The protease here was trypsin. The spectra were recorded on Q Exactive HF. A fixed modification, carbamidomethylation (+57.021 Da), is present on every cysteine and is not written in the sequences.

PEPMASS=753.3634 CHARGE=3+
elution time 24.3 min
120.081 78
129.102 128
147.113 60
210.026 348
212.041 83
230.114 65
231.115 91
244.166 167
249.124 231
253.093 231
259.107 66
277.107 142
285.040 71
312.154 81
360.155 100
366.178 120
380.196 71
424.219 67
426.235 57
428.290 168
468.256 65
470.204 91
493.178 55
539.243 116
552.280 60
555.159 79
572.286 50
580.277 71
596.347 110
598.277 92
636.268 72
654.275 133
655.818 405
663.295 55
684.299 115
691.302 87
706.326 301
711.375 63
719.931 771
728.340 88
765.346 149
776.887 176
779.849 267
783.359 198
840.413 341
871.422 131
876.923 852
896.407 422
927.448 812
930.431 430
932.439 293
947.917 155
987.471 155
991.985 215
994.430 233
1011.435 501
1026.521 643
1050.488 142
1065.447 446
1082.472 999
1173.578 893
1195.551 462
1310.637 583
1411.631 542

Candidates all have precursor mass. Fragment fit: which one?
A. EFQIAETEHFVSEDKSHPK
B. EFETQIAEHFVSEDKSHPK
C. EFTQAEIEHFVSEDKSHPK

C, which is EFTQAEIEHFVSEDKSHPK. A count of matched b and y ions gives 11 for A, 11 for B and 13 for C.

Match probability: 99%
Assigned peaks: 147.113 y1; 244.166 y2; 468.256 y4; 596.347 y5; 711.375 y6; 840.413 y7; 927.448 y8; 1026.521 y9; 1173.578 y10; 1310.637 y11; 655.818 y11 2+; 776.887 y13 2+; 876.923 y15 2+; 129.102 y1-H2O; 932.439 y16-NH3 2+; 259.107 b2-H2O; 360.155 b3-H2O; 930.431 b8-H2O; 765.346 b13-H2O 2+; 249.124 a2; 230.114 internal-TQ; 120.081 imm. F